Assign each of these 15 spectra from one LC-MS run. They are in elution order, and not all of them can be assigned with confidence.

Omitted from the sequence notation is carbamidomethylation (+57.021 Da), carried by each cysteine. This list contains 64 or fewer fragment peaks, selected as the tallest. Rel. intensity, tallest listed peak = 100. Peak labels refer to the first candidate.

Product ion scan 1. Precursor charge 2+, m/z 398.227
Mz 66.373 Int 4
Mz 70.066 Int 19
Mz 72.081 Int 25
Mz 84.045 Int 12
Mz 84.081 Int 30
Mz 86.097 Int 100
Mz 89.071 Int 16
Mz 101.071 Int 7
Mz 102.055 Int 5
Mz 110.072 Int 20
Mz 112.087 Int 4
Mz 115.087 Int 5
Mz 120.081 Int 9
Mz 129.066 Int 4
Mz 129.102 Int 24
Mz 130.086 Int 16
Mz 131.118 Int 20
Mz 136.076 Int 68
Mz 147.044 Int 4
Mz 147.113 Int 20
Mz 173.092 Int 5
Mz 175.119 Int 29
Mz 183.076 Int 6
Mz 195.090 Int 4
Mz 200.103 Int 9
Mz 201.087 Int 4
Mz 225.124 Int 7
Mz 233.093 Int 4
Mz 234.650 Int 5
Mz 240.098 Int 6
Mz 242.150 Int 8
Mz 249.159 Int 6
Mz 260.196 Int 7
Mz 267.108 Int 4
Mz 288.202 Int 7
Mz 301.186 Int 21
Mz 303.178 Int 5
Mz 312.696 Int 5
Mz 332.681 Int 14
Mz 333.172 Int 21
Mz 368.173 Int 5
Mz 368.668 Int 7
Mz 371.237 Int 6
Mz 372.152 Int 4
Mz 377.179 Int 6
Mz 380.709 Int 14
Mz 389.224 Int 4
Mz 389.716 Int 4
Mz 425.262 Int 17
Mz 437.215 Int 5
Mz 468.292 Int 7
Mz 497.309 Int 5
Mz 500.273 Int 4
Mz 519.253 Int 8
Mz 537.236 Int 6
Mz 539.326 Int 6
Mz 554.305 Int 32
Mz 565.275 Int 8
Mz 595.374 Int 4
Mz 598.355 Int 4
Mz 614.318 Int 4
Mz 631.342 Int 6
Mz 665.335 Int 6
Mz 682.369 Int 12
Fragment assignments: 175.12 is y(1), 371.24 is y(3), 468.29 is y(4), 234.65 is y(4)^2, 539.33 is y(5), 240.10 is b(2)-NH3, 101.07 is a(1), 389.22 is p-H2O^2, 389.72 is p-NH3^2, 70.07 is imm. P, 72.08 is imm. V, 84.05 is imm. Q-NH3, 112.09 is imm. R-NH3
Interpretation: QQAPPVR, probability 0.30
Measured neutral mass: 794.439 Da

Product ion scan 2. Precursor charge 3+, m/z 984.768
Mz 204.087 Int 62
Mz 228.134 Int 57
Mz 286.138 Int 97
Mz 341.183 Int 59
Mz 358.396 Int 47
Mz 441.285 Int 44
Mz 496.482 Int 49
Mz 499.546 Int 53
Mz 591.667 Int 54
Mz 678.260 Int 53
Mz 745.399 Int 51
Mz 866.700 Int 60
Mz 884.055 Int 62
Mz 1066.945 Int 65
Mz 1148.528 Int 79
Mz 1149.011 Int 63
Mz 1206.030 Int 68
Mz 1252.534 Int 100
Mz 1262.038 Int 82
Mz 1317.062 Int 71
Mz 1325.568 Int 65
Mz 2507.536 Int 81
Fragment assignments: no assignments
Interpretation: unknown
Measured neutral mass: 2951.282 Da

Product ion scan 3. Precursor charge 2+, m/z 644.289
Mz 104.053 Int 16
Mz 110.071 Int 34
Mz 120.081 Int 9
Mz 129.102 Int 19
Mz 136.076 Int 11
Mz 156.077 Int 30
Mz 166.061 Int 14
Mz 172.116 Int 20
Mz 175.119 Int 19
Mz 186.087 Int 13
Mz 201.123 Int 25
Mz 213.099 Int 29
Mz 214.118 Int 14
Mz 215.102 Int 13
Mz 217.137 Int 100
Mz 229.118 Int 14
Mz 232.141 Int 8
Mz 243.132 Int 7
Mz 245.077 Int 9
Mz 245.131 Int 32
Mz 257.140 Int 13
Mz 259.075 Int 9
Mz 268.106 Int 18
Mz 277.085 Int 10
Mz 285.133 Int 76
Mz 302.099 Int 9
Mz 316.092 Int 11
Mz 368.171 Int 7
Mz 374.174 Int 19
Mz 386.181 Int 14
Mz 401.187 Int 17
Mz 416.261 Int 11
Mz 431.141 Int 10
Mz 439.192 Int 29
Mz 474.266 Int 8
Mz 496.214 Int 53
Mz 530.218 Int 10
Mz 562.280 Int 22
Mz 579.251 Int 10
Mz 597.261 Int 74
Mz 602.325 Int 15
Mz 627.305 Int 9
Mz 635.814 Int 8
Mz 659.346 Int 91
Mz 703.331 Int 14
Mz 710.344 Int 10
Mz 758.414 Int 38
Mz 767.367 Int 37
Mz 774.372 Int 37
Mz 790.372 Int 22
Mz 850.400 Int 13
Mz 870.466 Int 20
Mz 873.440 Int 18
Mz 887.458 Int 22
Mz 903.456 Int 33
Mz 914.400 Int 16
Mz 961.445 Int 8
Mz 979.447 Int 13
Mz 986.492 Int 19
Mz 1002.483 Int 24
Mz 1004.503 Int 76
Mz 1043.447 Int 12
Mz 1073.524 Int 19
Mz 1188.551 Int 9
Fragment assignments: 175.12 is y(1), 914.40 is y(7), 1043.45 is y(8), 245.13 is b(2), 374.17 is b(3), 217.14 is a(2), 104.05 is imm. M, 120.08 is imm. F
Interpretation: MLENFFSEDR, probability 0.90
Measured neutral mass: 1286.563 Da
Probably co-isolated: FHTITTSYYR [z=2] - 285.13 is b(2), 386.18 is b(3), 790.37 is y(6), 903.46 is y(7), 1004.50 is y(8)

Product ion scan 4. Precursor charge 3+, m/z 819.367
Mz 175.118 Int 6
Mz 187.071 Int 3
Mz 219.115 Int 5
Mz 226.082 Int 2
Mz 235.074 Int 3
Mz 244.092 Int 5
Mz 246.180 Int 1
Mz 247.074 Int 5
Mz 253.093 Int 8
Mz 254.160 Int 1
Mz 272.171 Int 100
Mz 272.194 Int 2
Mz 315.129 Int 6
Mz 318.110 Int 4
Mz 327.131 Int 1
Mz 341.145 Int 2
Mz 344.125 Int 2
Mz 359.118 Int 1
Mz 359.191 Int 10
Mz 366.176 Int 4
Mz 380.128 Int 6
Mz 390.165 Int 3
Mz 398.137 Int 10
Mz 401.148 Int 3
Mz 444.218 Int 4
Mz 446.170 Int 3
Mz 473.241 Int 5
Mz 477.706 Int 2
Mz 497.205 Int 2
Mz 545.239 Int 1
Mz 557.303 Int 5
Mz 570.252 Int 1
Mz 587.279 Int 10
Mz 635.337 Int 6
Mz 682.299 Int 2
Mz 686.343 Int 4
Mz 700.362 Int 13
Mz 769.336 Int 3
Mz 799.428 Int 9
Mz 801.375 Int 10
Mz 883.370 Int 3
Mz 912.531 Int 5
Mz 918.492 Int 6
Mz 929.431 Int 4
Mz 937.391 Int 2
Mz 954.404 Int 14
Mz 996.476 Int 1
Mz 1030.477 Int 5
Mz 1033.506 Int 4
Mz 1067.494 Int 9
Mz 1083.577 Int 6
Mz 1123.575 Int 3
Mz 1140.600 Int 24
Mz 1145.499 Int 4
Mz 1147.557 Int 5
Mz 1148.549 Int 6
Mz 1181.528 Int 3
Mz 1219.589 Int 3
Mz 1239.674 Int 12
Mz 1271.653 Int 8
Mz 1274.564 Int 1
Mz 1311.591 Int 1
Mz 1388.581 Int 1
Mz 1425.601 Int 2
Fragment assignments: no assignments
Interpretation: unidentified
Measured neutral mass: 2455.079 Da
Some peaks fit a peptide that may have been co-isolated: YSM(+15.99)VGGNLVINNPDK [z=2] - 359.19 is y(3), 398.14 is b(3), 497.21 is b(4), 587.28 is y(5), 700.36 is y(6), 799.43 is y(7), 1083.58 is y(10), 1140.60 is y(11), 1239.67 is y(12)

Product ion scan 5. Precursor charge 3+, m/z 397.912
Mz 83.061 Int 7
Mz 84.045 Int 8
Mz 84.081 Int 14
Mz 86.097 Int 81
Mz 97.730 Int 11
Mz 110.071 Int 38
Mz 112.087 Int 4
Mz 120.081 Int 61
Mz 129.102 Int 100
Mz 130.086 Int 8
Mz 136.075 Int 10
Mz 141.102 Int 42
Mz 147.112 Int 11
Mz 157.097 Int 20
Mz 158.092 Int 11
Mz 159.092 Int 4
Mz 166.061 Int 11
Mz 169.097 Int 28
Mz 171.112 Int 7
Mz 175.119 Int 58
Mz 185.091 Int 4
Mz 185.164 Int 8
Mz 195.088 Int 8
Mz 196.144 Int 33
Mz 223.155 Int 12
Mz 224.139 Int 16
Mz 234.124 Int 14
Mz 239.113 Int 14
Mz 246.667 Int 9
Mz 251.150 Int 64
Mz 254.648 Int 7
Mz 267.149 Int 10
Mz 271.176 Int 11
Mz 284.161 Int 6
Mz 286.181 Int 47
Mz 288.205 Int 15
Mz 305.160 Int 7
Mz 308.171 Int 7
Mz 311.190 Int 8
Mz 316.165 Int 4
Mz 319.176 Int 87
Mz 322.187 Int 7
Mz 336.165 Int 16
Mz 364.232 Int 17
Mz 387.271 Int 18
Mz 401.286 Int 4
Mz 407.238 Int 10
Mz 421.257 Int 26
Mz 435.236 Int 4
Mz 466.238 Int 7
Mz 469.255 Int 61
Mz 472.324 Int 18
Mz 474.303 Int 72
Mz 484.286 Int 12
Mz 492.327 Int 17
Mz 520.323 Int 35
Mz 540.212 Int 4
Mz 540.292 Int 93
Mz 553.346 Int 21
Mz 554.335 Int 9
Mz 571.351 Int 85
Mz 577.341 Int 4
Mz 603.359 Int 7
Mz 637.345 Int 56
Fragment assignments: no assignments
Interpretation: no confident match
Measured neutral mass: 1190.714 Da

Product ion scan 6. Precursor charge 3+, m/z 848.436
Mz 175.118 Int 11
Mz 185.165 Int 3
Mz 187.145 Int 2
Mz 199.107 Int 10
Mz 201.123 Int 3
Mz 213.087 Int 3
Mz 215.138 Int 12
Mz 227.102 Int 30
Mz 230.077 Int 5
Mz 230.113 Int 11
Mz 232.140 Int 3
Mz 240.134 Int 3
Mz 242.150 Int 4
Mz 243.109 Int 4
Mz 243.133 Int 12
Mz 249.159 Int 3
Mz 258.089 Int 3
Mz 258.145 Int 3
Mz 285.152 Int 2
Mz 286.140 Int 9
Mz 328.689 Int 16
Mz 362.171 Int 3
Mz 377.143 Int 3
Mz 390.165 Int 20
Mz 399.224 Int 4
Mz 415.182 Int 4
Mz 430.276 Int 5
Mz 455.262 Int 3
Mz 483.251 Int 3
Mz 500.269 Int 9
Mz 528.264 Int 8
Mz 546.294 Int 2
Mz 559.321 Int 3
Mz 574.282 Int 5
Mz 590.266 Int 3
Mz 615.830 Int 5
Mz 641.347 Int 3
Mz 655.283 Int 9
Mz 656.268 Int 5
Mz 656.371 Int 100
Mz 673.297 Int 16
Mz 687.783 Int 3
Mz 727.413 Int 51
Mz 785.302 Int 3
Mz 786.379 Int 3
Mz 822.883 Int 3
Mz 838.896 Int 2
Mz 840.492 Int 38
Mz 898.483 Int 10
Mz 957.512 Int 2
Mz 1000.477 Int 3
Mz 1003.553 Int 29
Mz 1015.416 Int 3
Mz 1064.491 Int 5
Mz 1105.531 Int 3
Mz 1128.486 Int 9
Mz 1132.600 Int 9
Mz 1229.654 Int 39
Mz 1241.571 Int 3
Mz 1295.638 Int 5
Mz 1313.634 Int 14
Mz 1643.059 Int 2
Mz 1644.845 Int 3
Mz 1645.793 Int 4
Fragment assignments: no assignments
Interpretation: no reliable match
Measured neutral mass: 2542.286 Da

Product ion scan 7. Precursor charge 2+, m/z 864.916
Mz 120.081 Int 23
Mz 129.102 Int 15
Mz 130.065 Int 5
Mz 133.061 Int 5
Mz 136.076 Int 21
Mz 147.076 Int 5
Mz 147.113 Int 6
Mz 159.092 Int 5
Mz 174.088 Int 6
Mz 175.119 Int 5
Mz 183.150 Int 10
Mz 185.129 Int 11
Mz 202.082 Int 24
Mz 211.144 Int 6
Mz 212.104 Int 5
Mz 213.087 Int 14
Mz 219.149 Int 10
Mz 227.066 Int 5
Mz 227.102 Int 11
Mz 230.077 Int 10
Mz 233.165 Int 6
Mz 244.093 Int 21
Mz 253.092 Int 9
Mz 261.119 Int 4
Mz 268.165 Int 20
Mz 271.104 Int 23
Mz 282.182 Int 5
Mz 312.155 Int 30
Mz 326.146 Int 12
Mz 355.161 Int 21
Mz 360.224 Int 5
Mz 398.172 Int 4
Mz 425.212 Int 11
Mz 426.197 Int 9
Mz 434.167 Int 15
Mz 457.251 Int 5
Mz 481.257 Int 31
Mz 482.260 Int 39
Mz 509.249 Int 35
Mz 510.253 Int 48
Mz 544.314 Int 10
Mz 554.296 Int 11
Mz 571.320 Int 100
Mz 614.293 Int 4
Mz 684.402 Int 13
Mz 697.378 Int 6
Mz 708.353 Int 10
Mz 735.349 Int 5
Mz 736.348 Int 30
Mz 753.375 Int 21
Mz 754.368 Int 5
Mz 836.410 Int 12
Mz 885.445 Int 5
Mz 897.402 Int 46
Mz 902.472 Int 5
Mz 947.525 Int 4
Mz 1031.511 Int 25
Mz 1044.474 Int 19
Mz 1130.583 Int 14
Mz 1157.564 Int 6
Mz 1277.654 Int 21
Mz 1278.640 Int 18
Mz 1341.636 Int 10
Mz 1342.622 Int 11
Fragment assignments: no assignments
Interpretation: none found
Measured neutral mass: 1727.817 Da

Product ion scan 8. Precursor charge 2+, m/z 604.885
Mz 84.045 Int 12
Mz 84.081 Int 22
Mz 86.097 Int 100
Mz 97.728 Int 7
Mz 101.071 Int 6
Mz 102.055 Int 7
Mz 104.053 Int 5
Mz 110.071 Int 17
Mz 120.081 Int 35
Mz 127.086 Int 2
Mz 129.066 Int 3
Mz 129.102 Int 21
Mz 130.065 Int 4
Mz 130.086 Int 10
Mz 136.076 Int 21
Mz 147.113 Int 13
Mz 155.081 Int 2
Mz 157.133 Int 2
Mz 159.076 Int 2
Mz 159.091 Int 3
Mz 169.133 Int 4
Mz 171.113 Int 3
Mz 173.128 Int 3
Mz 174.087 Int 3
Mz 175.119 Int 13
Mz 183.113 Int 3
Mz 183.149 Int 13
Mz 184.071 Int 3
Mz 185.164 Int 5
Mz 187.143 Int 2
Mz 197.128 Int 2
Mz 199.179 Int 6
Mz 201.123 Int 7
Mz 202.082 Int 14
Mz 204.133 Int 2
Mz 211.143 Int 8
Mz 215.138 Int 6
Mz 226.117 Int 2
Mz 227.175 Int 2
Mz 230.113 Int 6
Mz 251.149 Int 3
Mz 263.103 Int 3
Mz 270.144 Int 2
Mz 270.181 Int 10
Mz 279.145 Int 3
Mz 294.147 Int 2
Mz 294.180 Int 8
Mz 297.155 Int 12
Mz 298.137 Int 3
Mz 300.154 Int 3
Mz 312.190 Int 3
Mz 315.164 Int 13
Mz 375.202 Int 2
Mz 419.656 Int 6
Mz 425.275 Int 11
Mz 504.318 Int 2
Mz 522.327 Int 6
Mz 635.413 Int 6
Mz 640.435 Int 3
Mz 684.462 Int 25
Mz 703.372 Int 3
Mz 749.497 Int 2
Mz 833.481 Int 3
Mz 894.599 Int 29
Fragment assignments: 147.11 is y(1), 684.46 is y(6), 894.60 is y(8), 202.08 is b(2), 315.16 is b(3), 129.10 is y(1)-H2O, 130.09 is y(1)-NH3, 184.07 is b(2)-H2O, 297.16 is b(3)-H2O, 298.14 is b(3)-NH3, 174.09 is a(2), 294.18 is internal IPT-H2O, 312.19 is internal IPT, 425.28 is internal IPTI, 522.33 is internal PIPTI, 635.41 is internal PIPTII, 84.08 is imm. K-NH3, 86.10 is imm. L/I
Interpretation: NSIPIPTIIIK, probability 0.45
Measured neutral mass: 1207.755 Da

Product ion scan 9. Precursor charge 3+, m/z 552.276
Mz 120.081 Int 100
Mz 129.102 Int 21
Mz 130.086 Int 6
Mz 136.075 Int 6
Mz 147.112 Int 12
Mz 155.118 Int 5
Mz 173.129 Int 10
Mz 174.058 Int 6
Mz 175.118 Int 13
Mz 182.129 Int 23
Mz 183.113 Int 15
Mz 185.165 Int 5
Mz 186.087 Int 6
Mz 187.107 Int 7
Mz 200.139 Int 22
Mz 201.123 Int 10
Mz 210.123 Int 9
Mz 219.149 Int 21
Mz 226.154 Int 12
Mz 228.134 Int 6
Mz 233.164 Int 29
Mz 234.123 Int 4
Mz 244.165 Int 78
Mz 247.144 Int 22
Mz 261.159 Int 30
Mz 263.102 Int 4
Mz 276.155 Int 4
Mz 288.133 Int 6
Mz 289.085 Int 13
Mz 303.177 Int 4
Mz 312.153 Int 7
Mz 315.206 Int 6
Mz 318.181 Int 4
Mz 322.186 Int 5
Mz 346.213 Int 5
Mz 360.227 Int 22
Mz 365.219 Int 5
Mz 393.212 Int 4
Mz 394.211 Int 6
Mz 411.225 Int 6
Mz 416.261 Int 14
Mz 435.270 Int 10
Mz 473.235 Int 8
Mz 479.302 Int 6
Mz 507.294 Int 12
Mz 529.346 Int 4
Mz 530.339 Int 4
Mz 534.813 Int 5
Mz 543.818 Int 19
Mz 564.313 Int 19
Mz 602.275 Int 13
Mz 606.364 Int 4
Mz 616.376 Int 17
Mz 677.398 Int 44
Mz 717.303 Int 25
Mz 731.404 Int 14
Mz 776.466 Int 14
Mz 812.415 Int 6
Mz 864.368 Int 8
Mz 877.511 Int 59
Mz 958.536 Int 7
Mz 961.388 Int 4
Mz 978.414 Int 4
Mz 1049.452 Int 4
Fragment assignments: 147.11 is y(1), 244.17 is y(2), 473.24 is y(4), 602.28 is y(5), 717.30 is y(6), 864.37 is y(7), 978.41 is y(8), 1049.45 is y(9), 261.16 is b(2), 360.23 is b(3), 507.29 is b(4), 606.36 is b(5), 677.40 is b(6), 129.10 is y(1)-H2O, 130.09 is y(1)-NH3, 226.15 is y(2)-H2O, 961.39 is y(8)-NH3, 233.16 is a(2), 479.30 is a(4), 186.09 is internal AN, 219.15 is internal VF-CO, 247.14 is internal VF, 263.10 is internal FD, 318.18 is internal FVA, 346.21 is internal VFV, 120.08 is imm. F
Interpretation: FLVFVANFDENDPK, probability 0.99
Species: Mus musculus; Measured neutral mass: 1653.806 Da
Probably co-isolated: QVTVLELFR [z=2] - 175.12 is y(1), 228.13 is b(2), 322.19 is y(2), 435.27 is y(3), 564.31 is y(4), 776.47 is y(6), 877.51 is y(7)

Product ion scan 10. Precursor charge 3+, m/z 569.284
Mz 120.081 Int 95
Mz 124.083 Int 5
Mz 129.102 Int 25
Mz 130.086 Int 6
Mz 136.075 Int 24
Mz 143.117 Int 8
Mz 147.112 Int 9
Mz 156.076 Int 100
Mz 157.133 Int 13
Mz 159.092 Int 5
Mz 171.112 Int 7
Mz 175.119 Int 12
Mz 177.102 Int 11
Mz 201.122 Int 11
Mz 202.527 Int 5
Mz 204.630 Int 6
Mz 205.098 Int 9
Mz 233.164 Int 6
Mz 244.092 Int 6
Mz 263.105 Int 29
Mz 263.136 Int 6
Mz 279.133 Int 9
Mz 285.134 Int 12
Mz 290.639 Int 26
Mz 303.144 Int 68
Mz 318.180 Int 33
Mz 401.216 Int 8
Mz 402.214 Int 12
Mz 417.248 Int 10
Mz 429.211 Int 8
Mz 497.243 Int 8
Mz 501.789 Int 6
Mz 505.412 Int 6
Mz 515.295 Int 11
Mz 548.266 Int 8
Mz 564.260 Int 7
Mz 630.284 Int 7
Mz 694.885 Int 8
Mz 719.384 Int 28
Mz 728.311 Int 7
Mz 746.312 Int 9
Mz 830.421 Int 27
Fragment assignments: no assignments
Interpretation: unassigned
Measured neutral mass: 1704.830 Da

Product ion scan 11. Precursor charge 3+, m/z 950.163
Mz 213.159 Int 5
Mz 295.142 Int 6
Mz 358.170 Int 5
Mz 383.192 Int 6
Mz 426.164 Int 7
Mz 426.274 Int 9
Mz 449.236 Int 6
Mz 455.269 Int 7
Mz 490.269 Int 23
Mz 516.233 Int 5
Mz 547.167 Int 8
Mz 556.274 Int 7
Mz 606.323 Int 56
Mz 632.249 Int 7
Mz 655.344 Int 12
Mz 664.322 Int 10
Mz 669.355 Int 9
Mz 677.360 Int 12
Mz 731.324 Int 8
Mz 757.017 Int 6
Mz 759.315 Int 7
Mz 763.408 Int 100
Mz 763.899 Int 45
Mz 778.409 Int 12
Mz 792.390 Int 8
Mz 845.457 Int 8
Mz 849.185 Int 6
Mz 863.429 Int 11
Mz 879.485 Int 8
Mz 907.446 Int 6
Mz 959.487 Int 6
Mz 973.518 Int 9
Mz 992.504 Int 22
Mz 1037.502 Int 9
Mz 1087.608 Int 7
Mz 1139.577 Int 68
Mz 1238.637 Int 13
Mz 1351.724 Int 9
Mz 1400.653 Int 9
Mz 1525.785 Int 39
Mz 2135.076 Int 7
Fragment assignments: 449.24 is y(5), 664.32 is y(7), 792.39 is y(8), 863.43 is y(9), 1525.79 is y(15), 763.41 is y(15)^2, 556.27 is b(5), 669.36 is b(6), 879.49 is b(8), 959.49 is y(10)-NH3, 992.50 is b(9)-H2O, 426.27 is internal LIAQ, 455.27 is internal LPLM
Interpretation: IQENALPLMLAEPPQNLIAQSQSGTGK, probability 0.90
Species: Mus musculus; Measured neutral mass: 2847.467 Da

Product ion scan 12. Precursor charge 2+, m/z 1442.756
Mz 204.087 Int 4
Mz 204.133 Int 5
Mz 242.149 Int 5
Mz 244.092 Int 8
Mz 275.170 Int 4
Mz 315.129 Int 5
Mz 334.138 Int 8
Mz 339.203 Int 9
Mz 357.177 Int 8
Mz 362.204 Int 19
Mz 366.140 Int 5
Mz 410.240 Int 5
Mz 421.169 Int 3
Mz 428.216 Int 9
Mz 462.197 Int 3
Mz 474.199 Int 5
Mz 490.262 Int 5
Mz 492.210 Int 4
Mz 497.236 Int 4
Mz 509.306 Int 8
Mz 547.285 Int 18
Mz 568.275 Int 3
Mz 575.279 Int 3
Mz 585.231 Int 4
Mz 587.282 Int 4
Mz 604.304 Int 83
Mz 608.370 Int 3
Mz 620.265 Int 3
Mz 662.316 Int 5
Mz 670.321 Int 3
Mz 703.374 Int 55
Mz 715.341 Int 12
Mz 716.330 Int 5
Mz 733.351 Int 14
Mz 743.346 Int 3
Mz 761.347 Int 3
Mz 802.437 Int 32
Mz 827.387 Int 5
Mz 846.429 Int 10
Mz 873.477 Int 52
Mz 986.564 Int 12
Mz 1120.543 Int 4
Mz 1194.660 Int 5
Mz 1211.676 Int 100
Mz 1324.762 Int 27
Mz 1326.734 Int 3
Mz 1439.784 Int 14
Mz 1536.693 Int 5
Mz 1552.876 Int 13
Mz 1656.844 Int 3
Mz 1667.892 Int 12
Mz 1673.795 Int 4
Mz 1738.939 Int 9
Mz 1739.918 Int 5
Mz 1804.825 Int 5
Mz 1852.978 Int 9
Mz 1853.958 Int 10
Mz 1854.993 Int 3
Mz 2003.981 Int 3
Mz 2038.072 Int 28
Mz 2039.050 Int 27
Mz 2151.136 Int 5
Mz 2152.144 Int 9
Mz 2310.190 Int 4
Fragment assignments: no assignments
Interpretation: unassigned
Measured neutral mass: 2883.497 Da

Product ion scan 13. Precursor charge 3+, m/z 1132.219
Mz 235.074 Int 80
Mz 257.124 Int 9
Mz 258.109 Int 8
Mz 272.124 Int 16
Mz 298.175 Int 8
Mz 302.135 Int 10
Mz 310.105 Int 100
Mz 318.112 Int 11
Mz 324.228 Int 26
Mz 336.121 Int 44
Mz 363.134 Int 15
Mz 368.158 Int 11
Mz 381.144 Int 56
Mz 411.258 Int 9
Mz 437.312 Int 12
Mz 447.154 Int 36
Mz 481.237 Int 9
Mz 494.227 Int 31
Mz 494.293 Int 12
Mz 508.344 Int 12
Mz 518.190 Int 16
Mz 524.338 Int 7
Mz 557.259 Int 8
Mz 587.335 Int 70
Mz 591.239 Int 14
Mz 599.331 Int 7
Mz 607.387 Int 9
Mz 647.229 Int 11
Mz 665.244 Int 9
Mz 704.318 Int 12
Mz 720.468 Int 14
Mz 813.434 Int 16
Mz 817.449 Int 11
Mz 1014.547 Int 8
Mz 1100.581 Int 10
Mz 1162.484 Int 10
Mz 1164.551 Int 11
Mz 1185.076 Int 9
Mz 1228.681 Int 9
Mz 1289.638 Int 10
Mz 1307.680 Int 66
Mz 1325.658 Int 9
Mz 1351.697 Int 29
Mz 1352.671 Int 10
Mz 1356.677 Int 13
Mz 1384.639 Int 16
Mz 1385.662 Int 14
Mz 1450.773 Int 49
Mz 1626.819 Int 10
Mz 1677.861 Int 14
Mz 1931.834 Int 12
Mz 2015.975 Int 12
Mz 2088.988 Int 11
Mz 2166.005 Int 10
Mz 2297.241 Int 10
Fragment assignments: no assignments
Interpretation: unknown
Measured neutral mass: 3393.635 Da

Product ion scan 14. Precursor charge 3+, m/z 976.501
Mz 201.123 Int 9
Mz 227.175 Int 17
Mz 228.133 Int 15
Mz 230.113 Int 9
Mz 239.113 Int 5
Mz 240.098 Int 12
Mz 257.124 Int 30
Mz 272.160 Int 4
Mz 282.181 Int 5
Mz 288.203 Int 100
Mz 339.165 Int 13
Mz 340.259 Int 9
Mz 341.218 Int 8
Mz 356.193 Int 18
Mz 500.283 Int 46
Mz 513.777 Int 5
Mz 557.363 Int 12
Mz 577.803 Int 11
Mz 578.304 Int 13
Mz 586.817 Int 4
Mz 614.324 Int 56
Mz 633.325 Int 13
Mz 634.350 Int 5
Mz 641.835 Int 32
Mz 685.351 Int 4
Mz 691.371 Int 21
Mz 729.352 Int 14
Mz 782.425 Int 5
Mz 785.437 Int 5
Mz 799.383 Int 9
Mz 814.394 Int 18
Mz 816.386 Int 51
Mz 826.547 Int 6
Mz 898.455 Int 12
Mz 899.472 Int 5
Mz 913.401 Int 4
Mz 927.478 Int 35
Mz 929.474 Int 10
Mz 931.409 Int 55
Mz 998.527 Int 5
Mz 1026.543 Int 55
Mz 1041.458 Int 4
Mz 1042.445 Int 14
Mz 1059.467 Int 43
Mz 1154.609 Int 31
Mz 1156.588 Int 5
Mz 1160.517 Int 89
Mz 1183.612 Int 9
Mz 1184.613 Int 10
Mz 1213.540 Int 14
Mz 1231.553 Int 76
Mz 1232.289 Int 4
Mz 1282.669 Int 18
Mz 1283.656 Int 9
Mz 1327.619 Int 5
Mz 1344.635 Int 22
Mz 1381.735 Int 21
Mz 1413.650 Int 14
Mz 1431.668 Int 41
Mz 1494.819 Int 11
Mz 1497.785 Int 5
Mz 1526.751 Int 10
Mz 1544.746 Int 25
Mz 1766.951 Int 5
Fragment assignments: no assignments
Interpretation: unassigned
Measured neutral mass: 2926.481 Da
Some peaks fit a peptide that may have been co-isolated: KPTETQELVQQVLSLATQDSDNPDLR [z=3] - 288.20 is y(2), 500.28 is y(4), 614.32 is y(5), 685.35 is b(6), 729.35 is y(6), 814.39 is b(7), 816.39 is y(7), 927.48 is b(8), 931.41 is y(8), 1026.54 is b(9), 1059.47 is y(9), 1154.61 is b(10), 1160.52 is y(10), 1231.55 is y(11), 1282.67 is b(11), 1344.64 is y(12), 1381.74 is b(12), 1431.67 is y(13), 1494.82 is b(13), 1544.75 is y(14)

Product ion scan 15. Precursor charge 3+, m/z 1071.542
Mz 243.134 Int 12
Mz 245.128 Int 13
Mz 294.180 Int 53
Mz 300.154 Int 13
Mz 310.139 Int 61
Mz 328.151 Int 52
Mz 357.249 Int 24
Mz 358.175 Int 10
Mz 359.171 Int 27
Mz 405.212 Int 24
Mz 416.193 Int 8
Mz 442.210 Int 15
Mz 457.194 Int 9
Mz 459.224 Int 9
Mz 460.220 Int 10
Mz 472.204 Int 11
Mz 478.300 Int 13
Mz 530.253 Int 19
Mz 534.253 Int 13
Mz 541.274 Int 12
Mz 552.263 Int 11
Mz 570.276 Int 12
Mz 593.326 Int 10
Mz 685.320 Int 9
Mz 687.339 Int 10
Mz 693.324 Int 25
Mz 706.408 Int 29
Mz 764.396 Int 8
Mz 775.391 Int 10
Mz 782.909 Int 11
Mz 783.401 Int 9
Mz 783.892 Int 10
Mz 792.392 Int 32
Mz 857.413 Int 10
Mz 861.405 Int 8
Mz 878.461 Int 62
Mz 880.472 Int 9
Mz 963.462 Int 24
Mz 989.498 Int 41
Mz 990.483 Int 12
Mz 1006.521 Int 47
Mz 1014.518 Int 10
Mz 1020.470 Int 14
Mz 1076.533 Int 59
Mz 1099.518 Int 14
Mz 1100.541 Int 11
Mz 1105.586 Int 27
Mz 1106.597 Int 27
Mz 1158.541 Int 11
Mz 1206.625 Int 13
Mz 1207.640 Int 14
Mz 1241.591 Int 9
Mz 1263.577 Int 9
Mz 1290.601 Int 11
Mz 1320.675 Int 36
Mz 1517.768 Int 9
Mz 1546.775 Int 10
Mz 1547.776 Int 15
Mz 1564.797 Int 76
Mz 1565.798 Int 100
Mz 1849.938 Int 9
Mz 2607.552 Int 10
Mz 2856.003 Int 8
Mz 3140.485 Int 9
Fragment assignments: no assignments
Interpretation: no reliable match
Measured neutral mass: 3211.604 Da

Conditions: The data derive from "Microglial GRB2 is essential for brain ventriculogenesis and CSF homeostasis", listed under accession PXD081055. Organism(s): Mus musculus. The study asks how loss of the adaptor protein GRB2 in microglia affects brain development and cerebrospinal fluid homeostasis. Whole brains from control (Grb2 fl/fl) mice and hydrocephalic mice with microglia-specific Grb2 deletion (Cx3cr1-Cre Grb2 fl/fl) were compared by label-free proteomics. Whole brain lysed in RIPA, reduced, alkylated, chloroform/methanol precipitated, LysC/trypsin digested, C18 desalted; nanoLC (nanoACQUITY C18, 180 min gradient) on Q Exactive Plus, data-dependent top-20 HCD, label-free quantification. The sample: material: whole brain; genotype: microglia-specific Grb2 knockout (Cx3cr1-Cre Grb2 fl/fl); health: hydrocephalus. Proteolysis: trypsin. Instrument = Q Exactive Plus; fragmentation = HCD.